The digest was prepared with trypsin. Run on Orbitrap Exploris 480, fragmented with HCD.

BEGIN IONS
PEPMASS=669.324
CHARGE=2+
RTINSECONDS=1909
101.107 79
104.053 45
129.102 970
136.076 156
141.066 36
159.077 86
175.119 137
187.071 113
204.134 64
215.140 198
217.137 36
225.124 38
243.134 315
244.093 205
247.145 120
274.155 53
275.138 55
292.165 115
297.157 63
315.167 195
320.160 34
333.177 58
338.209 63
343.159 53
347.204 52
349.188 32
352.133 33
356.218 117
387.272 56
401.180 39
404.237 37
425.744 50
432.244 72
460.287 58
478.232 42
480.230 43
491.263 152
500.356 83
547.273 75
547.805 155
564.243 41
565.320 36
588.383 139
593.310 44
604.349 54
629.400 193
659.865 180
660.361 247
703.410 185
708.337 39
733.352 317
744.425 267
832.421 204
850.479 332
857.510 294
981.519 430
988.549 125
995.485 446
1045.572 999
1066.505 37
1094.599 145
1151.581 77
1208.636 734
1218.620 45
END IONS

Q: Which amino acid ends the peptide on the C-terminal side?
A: Lysine (K)

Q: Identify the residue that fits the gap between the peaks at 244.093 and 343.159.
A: Gap: 99.066 | Match: valine (V) | Residue mass: 99.068

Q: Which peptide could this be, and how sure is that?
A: GEGVYVWDVEGK
Estimated confidence: secure, 99%
Alternative assignments: nothing close

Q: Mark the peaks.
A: imm K 101.107; y1-H2O+ 129.102; imm Y 136.076; a2+ 159.077; b2+ 187.071; y2+ 204.134; b3+ 244.093; y3-H2O+ 315.167; int(GVY) 320.160; y3+ 333.177; b4+ 343.159; int(VWD) 401.180; y4+ 432.244; y5+ 547.273; int(YVWD) 564.243; y6+ 733.352; y7+ 832.421; y8+ 995.485; y10+ 1151.581

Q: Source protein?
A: ornithine aminotransferase (Celly_0230, F0RH27, Cellulophaga lytica), residues 34 to 45.

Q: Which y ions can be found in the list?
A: y2, y3, y4, y5, y6, y7, y8 and y10.

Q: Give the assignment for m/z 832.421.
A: At m/z 832.421: y7+, corresponding to the last 7 residues (VWDVEGK), charge 1+.